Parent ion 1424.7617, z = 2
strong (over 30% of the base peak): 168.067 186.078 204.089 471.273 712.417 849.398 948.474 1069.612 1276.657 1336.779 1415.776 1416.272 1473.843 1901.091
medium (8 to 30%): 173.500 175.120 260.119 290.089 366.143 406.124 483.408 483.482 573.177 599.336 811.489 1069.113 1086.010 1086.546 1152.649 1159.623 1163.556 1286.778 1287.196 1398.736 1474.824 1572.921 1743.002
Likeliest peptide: YLNSFSHVGTGIVHAINQVVLGAPAGAR - 0.99
Chemical formula: C128H202N38O36
Calculated mass: 2847.5144 Da
Precursor error: -1.9 ppm
Matched intensity: 61%
Backbone bonds with an ion: 14 of 27
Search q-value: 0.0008
Measured neutral mass: 2847.509 Da
Residues the ladder does not order: Y1-S6, G9-T10, A15-I16, N17-V19, G22-A23, P24-A27
Marked peaks:
- parent-NH3^2, 1416.272
- y20, 1901.091
- b8, 948.474
- y22^2 M+1, 1069.612
- y5, 471.273
- y15, 1473.843
- parent-H2O^2, 1415.776
- y8, 712.417
- y14, 1336.779
- b7, 849.398
- b12, 1276.657
- y18, 1743.002
- y9, 811.489
- y7, 599.336
- y16, 1572.921
- y12, 1152.649
- y1, 175.120
- y22^2, 1069.113
- b11, 1163.556

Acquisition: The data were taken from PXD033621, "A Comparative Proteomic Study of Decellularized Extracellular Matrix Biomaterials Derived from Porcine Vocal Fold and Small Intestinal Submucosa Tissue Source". organism=Sus scrofa. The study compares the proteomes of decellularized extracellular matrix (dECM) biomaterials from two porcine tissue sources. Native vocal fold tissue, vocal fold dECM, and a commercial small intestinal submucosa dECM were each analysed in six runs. Enzymatic digestion was performed using trypsin. Acquired on Orbitrap Fusion.